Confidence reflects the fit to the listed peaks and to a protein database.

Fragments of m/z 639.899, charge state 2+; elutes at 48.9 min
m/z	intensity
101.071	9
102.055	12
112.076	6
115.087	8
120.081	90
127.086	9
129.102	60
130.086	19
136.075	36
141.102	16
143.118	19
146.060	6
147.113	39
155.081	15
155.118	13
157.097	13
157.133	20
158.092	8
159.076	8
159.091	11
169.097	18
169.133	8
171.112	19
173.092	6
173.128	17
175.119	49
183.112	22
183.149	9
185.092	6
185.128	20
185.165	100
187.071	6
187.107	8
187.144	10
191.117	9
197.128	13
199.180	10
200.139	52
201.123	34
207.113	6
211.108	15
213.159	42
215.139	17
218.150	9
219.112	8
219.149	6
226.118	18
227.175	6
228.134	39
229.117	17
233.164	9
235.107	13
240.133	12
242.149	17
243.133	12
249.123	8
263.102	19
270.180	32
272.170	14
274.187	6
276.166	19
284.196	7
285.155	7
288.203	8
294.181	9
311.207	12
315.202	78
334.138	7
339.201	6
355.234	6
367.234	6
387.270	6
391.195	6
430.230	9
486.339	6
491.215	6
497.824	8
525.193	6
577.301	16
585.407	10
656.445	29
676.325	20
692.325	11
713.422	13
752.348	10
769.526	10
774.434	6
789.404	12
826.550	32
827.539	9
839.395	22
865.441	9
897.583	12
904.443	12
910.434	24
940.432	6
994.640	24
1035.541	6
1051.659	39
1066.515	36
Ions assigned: [(158.092, "y1-NH3"), (175.119, "y1"), (200.139, "a2"), (211.108, "b2-NH3"), (226.118, "int(GPA)"), (228.134, "b2"), (242.149, "int(AGL)"), (270.180, "int(AVV)"), (274.187, "y2"), (284.196, "int(LAV)"), (285.155, "b3"), (339.201, "int(LGPA)"), (387.270, "y3"), (486.339, "y4"), (497.824, "y10++"), (585.407, "y5"), (656.445, "y6"), (769.526, "y7"), (826.550, "y8"), (897.583, "y9"), (994.640, "y10"), (1051.659, "y11")]
Leading candidate: NLGPAGLAVVIVR
Est. probability: 99%
Modifications: none
Chemical formula: C58H103N17O15
Intensity explained: 25%
Measured neutral mass: 1277.783 Da
Residues the ladder does not order: N1-L2

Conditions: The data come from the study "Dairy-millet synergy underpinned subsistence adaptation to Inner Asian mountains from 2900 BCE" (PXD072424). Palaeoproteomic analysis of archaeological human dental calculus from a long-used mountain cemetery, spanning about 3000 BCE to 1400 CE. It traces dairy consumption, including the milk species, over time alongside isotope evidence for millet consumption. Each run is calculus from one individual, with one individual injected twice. Sample details: organism: Homo sapiens; material: dental calculus; extract: EDTA demineralization, FASP tryptic digest. The protease here was trypsin. The measurements were made on Q Exactive HF.